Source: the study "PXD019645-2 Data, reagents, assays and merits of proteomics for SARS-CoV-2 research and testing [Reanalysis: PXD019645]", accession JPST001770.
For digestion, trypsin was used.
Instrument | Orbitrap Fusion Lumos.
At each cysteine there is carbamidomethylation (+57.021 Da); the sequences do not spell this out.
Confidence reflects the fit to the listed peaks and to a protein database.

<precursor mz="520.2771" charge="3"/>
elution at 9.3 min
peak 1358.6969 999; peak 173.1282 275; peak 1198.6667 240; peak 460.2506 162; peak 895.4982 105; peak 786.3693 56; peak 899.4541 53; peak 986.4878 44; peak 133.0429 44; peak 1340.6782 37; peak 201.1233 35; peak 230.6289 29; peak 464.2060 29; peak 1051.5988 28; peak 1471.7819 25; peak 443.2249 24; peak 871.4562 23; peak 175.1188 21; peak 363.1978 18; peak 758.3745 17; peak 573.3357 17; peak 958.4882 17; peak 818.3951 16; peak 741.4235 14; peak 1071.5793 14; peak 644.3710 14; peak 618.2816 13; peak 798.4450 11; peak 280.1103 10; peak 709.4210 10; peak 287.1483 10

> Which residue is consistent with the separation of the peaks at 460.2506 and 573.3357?
The residue mass of leucine or isoleucine (L/I) is 113.0841, which matches the gap of 113.0851.

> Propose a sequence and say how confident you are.
SLCFRPGPALPSTR
Confidence in the match: 0.99

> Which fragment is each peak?
immonium C(cam): 133.04
a2: 173.13
y1: 175.12
b2: 201.12
y4^2+: 230.63
y3: 363.20
y4-NH3: 443.22
y4: 460.25
int(CFR): 464.21
y5: 573.34
y6: 644.37
y7: 741.42
y8: 798.45
b7: 818.40
y9: 895.50
a9: 958.49
b9: 986.49
y10: 1051.60
y11: 1198.67
y12-H2O: 1340.68
y12: 1358.70
y13: 1471.78

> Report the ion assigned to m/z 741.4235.
The ion observed at m/z 741.4235 is y7. It represents the last 7 residues (PALPSTR), charge 1+.

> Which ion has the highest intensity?
That peak, m/z 1358.6969, is y12: the last 12 residues (CFRPGPALPSTR), charge 1+.

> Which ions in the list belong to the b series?
b2, b7 and b9.